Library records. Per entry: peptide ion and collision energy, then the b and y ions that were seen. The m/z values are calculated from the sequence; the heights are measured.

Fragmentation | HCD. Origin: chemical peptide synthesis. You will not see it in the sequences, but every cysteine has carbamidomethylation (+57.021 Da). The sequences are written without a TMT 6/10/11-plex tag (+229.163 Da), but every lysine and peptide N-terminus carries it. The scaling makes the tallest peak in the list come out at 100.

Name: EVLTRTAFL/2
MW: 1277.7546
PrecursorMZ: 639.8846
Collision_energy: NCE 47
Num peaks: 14
132.102 7 y1
279.170 23 y2
359.213 88 b1
414.761 16 b5(2+)
458.281 100 b2
465.285 5 b6(2+)
500.803 4 b7(2+)
571.365 84 b3
574.337 2 b8(2+)
607.356 8 y5
672.413 30 b4
708.404 11 y6
821.488 7 y7
920.556 13 y8

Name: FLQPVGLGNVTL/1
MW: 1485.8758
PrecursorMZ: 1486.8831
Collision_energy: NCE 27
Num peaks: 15
377.239 8 b1
490.323 16 b2
618.381 100 b3
673.388 5 y7
715.434 6 b4
814.502 67 b5
869.509 64 y9
871.524 23 b6
984.608 54 b7
997.568 9 y10
1041.629 16 b8
1110.652 4 y11
1155.672 27 b9
1254.741 55 b10
1355.788 28 b11

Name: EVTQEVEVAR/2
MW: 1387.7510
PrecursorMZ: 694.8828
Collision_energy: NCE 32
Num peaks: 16
175.119 96 y1
345.224 24 y3
359.213 58 b1
458.281 36 b2
559.329 18 b3
573.336 27 y5
687.387 34 b4
702.378 12 y6
816.430 87 b5
830.437 20 y7
915.498 50 b6
931.484 60 y8
1030.553 75 y9
1044.541 100 b7
1143.609 30 b8
1214.647 46 b9

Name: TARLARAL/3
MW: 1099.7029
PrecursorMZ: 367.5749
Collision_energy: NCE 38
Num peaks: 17
132.102 26 y1
203.139 11 y2
215.642 2 y4(2+)
279.682 47 b3(2+)
331.218 60 b1
336.224 10 b4(2+)
350.235 4 y6(2+)
359.240 19 y3
371.742 26 b5(2+)
385.753 13 y7(2+)
402.255 42 b2
430.277 100 y4
449.793 3 b6(2+)
485.311 2 b7(2+)
543.361 46 y5
558.356 1 b3
742.477 4 b5